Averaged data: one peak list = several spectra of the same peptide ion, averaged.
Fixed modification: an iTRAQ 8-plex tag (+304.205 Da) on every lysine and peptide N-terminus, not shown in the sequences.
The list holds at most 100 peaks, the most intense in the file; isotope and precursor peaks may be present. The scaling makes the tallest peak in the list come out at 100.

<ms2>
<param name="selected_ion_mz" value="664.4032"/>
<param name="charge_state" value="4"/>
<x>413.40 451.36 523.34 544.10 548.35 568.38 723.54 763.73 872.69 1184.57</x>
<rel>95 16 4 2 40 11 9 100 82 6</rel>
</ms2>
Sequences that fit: {"ELTPAITVLQLFLSSPRPVLR": "weak"}
Identified fragments: y13++ at 763.73, b13++ at 872.69, b19++ at 1184.57

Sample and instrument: Organism: Arabidopsis thaliana. The spectra were recorded with CID fragmentation. Fragment m/z values are accurate only to about 0.5.